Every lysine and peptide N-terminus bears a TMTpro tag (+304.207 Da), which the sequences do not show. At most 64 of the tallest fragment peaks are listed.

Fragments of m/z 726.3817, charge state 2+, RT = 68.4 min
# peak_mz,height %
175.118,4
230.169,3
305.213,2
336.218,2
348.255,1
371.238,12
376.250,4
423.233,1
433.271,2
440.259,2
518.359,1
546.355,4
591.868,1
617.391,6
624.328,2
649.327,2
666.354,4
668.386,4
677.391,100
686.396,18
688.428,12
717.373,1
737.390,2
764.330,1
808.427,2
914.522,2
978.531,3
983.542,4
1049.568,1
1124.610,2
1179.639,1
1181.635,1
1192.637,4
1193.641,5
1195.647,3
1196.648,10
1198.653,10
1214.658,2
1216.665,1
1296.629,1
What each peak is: 175.118 y1 +R, 371.238 y3 +PV, 764.330 y6 +PES(+79.97), 376.250 b1 +A, 433.271 b2 +G, 546.355 b3 +L, 617.391 b4 +A, 688.428 b5 +A, 914.522 b7 +PE, 440.259 y4-98, 666.354 y6-98, 737.390 y7-98, 808.427 y8-98, 978.531 y10-98, 983.542 b8-98, 348.255 a1, 518.359 a3, 677.391 prec-98^2, 717.373 prec-18^2, 305.213 cleaved tag
First choice: AGLAAPES(+79.97)PVR (0.99)
Precursor mass error: -1.2 ppm
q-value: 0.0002
Measured neutral mass: 1450.749 Da
Order not shown by the fragments: P6-E7, P9-V10

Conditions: Experimental condition: fraction: 5. Proteins were proteolysed with trypsin. The method of fragmentation was HCD.